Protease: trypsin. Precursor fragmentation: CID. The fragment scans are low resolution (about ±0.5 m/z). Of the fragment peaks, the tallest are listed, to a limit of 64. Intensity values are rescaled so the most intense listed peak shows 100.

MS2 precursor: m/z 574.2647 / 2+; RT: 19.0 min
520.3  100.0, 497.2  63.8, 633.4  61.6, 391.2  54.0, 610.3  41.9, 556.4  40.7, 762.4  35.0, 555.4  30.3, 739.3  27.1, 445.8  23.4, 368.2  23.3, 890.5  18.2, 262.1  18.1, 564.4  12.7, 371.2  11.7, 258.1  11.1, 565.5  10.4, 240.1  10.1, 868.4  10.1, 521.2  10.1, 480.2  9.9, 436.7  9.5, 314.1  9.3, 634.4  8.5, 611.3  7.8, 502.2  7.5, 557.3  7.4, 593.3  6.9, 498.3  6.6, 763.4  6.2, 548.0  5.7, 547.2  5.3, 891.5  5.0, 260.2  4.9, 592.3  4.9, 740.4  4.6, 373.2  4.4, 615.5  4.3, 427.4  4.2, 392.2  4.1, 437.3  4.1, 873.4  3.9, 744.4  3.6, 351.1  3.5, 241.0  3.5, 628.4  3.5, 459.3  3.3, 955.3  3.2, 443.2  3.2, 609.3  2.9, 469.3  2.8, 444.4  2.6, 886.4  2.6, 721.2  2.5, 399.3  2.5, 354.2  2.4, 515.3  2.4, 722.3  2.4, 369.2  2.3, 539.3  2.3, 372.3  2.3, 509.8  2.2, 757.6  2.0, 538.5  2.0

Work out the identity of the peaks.
262.1 (y2+ +SR), 391.2 (y3+ +E), 520.3 (y4+ +E), 633.4 (y5+ +L), 762.4 (y6+ +E), 890.5 (y7+ +Q), 445.8 (y7++), 258.1 (b2+ +EQ), 515.3 (b4+ +QE), 628.4 (b5+ +L), 886.4 (b7+ +EE), 502.2 (y4-H2O+), 744.4 (y6-H2O+), 873.4 (y7-NH3+), 436.7 (y7-H2O++), 240.1 (b2-H2O+), 368.2 (b3-H2O+), 497.2 (b4-H2O+), 610.3 (b5-H2O+), 739.3 (b6-H2O+), 868.4 (b7-H2O+), 955.3 (b8-H2O+), 392.2 (y3+ 13C), 521.2 (y4+ 13C), 634.4 (y5+ 13C), 763.4 (y6+ 13C), 891.5 (y7+ 13C)

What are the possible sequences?
- EQQELEESR: 0.99

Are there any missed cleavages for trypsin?
Count: 0.

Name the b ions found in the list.
b2, b4, b5 and b7.

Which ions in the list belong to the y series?
y2, y3, y4, y5, y6 and y7.

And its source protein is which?
Phosphate:Na+ symporter (SAMN02745229_03229, A0A1M6BVN1, Butyrivibrio fibrisolvens), residues 332 to 340.